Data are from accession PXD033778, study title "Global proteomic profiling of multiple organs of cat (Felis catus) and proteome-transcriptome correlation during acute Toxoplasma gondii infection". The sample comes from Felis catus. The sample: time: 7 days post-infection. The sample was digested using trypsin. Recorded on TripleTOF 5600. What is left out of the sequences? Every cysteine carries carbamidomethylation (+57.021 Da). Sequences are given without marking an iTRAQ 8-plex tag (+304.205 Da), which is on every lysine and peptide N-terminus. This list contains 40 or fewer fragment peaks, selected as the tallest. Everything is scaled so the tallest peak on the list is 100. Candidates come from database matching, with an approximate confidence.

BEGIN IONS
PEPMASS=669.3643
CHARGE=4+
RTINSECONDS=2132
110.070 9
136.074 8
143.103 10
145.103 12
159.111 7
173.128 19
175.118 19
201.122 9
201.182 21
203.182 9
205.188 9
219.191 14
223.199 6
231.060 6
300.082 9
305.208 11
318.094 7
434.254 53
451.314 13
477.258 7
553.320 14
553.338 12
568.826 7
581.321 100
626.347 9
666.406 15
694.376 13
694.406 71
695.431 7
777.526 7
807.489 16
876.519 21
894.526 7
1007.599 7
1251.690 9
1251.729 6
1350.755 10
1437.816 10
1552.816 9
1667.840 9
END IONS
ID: EFLLSLDDSVDETEAVKR
Estimated confidence: 0.99
Chemical formula: C103[13C]14H192N28[15N]2O40; Precursor error: -1.6 ppm; Bonds covered: 13 of 17; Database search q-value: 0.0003; Organism: Felis catus; Observed mass: 2673.428 Da; Residues the ladder does not order: D8-S9, T13-E14, A15-K17
Annotation: 175.118 is y1 | 777.526 is y4 | 568.826 is y7++ | 1251.690 is y8 | 626.347 is y8++ | 1350.755 is y9 | 1552.816 is y11 | 434.254 is b1 | 581.321 is b2 | 694.406 is b3 | 807.489 is b4 | 894.526 is b5 | 1007.599 is b6 | 1667.840 is b12 | 876.519 is b5-H2O | 553.320 is a2 | 666.406 is a3 | 173.128 is internal LS-CO | 201.122 is internal LS | 231.060 is internal DD | 300.082 is internal DDS-H2O | 318.094 is internal DDS